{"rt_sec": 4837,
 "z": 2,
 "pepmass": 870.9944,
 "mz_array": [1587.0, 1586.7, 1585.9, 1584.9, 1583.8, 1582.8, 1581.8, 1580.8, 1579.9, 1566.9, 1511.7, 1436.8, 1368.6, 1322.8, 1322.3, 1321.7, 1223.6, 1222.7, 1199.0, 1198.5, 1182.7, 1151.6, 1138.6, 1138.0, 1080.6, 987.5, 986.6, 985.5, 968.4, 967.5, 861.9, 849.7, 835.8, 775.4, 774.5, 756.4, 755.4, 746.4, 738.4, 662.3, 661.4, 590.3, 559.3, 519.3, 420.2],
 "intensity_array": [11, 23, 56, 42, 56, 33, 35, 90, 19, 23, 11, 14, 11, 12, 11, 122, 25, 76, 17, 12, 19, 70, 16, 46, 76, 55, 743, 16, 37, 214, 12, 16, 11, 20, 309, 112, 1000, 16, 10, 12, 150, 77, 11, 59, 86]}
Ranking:
1. (tmtpro)-DVAALPDPVGEVVR	99%
Chemical formula: C71[13C]7H130N18[15N]2O24 | Precursor error: +0.0 ppm | Bonds covered: 8 of 13 | From protein: Gamma-glutamyl phosphate reductase (proA, A0A291Q8B3) | Organism: Streptomyces formicae
Ion assignments:
ion	m/z
y7	755.4
b7	986.6
b5	774.5
y9	967.5
b4	661.4
y13	1321.7
b1	420.2
b3	590.3
y12	1222.7
y10	1080.6
y11	1151.6
b2	519.3
b7+i	987.5
y12+i	1223.6
b13	1566.9
b5+i	775.4
b9	1182.7
b4+i	662.3

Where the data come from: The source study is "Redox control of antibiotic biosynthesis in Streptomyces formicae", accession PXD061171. Source organism: Streptomyces formicae. The digesting enzyme was trypsin. Note that the data were acquired on Orbitrap Eclipse with CID fragmentation. Fragment masses are of low resolution, good to about 0.5 m/z.